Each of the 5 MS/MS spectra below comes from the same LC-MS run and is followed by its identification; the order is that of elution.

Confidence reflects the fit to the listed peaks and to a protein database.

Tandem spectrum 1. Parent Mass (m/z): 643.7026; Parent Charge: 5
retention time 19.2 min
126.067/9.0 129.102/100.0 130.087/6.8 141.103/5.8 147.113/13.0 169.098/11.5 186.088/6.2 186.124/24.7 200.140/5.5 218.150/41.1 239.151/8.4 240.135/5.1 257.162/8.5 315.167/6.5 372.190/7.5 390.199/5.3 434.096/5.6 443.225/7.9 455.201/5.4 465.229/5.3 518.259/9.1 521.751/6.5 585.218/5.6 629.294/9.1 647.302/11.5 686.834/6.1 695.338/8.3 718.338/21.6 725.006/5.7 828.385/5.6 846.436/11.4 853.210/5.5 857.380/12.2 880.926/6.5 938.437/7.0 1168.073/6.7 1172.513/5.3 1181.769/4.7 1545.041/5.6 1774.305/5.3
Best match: GKADAGKEGNNPAEN[Deamidated]GDAKTDQAQKAEGAGDAK (confidence 0.90)
Explained peaks:
y1: 147.113
y2: 218.150
y4: 390.199
y6: 518.259
y7: 647.302
y8: 718.338
y9: 846.436
y14++: 695.338
y18++: 880.926
y19++: 938.437
y22+++: 725.006
b2: 186.124
b3: 257.162
b4: 372.190
b5: 443.225
b11++: 521.751
y1-H2O: 129.102
y1-NH3: 130.087
y2-H2O: 200.140
y3-H2O: 315.167
y7-H2O: 629.294
b2-NH3: 169.098
b3-H2O: 239.151
b3-NH3: 240.135
int GAG: 186.088
int PAEN[Deamidated]GD: 585.218

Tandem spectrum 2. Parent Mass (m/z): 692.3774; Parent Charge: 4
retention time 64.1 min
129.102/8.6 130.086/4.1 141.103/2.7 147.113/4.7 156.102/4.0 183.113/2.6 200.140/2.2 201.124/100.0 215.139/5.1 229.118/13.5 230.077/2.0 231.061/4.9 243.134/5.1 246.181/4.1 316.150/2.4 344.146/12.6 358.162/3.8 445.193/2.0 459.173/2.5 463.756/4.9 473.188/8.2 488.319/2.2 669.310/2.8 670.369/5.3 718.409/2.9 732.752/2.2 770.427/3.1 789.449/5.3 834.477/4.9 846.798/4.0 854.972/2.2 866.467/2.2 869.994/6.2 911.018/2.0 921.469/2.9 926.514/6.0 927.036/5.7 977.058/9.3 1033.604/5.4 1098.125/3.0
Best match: DIDDLELTLAKVEKEKHATENKVK (confidence 0.99)
Explained peaks:
y1: 147.113
y2: 246.181
y4: 488.319
y6: 718.409
y7: 789.449
y8: 926.514
y8++: 463.756
y13++: 770.427
y14++: 834.477
y15++: 869.994
y17++: 977.058
y18++: 1033.604
y19++: 1098.125
y22+++: 846.798
b2: 229.118
b3: 344.146
b4: 459.173
y1-H2O: 129.102
y1-NH3: 130.086
a2: 201.124
a3: 316.150
int AK: 200.140
int LT: 215.139
int DD: 231.061
int LE: 243.134
int DLE: 358.162
int DDLE: 473.188

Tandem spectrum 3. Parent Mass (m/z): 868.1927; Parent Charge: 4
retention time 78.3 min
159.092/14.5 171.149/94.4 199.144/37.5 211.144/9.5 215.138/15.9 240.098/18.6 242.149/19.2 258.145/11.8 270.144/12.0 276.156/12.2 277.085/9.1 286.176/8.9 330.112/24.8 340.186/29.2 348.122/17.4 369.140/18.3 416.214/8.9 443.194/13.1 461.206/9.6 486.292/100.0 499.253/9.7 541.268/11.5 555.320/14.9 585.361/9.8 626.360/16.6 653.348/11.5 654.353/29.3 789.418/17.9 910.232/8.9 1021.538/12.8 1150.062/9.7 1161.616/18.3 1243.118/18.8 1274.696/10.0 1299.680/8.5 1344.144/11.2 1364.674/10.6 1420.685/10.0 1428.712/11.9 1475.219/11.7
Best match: VVSSLQQEIWEEEDLNRKEIQDSQVPLEK at M+1 (confidence 0.85); or something else (confidence 0.15)
Explained peaks:
y2: 276.156
y5: 585.361
y19++: 1150.062
y20++: 1243.118
b2: 199.144
b3: 286.176
b5: 486.292
b12: 1428.712
y2-H2O: 258.145
a2: 171.149
int PL: 211.144
int LQ: 242.149
int PLE: 340.186
int SSLQ: 416.214
int LQQE: 499.253
imm. W: 159.092

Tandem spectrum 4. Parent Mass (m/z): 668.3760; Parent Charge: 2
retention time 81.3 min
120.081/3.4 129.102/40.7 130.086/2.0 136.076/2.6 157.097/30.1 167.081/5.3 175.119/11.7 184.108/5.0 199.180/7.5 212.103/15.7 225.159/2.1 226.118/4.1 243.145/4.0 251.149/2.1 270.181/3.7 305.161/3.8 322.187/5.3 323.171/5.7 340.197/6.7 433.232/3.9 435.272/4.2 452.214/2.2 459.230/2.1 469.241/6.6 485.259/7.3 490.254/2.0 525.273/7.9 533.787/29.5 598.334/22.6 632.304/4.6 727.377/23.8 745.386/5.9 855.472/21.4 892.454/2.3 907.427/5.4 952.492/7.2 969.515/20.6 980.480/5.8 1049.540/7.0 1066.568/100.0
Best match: [Carbamyl]-LIPNKEYIFR (confidence 0.99)
Explained peaks:
y1: 175.119
y2: 322.187
y3: 435.272
y4: 598.334
y5: 727.377
y6: 855.472
y7: 969.515
y7++: 485.259
y8: 1066.568
y8++: 533.787
b1: 157.097
b2: 270.181
y2-NH3: 305.161
y7-NH3: 952.492
y8-NH3: 1049.540
y8-NH3++: 525.273
a1: 129.102
int PN-CO: 184.108
int PN: 212.103
int NK: 243.145
int PNK: 340.197
int PNKE: 469.241
int PNKEY: 632.304
int PNKEYI: 745.386
imm. F: 120.081
imm. Y: 136.076

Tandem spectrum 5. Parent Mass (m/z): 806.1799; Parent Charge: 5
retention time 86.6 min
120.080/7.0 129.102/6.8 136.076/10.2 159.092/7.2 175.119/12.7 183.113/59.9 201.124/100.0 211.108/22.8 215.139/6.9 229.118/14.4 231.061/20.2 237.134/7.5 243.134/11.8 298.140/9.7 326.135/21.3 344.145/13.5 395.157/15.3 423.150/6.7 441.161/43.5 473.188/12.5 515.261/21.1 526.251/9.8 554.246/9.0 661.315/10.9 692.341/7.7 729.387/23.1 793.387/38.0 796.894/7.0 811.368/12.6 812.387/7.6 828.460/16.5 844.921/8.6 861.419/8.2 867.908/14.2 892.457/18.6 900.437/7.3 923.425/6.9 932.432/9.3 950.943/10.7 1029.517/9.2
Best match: EVDDLEQWIAEREVVAGSHELGQDYEHVTM[Oxidation]LQER (confidence 0.90)
Explained peaks:
y1: 175.119
y5: 692.341
y6: 793.387
y7: 892.457
y8: 1029.517
y8++: 515.261
y10++: 661.315
y13++: 811.368
y14++: 867.908
y15++: 932.432
y23+++: 900.437
b2: 229.118
b3: 344.145
y6-CH4SO: 729.387
y7-CH4SO: 828.460
y15-H2O++: 923.425
b2-H2O: 211.108
b3-H2O: 326.135
b4-H2O: 441.161
b5-H2O: 554.246
a2: 201.124
int LE-CO: 215.139
int DD: 231.061
int HV: 237.134
int LE: 243.134
int DDLE: 473.188
imm. Y: 136.076
imm. W: 159.092

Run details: Organism: Homo sapiens. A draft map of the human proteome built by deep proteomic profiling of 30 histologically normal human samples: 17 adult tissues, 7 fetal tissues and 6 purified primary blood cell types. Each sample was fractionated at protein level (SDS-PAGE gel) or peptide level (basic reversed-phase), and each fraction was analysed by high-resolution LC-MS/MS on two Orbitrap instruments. Experimental condition: clinical group: histologically normal; time: fetal; material: heart; extract: basic reversed-phase peptide fractionation; method: basic reversed-phase fractionation, LTQ Orbitrap Elite; fraction: 19. Digest: trypsin. Acquired with HCD fragmentation.